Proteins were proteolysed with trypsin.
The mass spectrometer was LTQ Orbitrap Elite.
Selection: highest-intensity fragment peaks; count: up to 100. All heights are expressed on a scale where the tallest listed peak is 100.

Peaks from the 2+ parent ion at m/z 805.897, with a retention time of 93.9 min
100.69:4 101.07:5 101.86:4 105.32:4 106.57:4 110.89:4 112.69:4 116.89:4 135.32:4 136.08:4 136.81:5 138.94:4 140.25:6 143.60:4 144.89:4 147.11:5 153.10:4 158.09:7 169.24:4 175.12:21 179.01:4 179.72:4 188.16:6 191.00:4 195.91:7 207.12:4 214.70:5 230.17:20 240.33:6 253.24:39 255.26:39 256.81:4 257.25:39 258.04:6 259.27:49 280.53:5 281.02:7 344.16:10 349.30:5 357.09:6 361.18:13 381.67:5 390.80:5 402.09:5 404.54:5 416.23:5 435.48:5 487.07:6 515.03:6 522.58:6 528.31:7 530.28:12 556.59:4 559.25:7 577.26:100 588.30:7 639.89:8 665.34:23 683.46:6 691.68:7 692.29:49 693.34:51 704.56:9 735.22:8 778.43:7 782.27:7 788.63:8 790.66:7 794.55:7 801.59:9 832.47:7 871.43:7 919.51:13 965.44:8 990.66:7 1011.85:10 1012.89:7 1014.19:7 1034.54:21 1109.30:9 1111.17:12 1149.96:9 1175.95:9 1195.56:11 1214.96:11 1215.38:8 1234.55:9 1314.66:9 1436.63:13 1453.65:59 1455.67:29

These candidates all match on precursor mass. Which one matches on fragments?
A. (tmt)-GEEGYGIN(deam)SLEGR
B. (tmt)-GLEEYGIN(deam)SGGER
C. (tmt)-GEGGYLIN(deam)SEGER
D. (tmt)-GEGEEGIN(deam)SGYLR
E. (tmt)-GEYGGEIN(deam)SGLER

Answer: C
The matched b and y ions number 4 for A, 2 for B, 10 for C, 3 for D and 4 for E.

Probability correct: 99%
Peak assignments: imm Y = 136.08; y1-NH3 = 158.09; y1 = 175.12; intact tag = 230.17; y3-NH3 = 344.16; y3 = 361.18; b2 = 416.23; b4 = 530.28; y5-H2O = 559.25; y5 = 577.26; a5 = 665.34; y6 = 692.29; b5 = 693.34; b7 = 919.51; b8 = 1034.54; y11 = 1195.56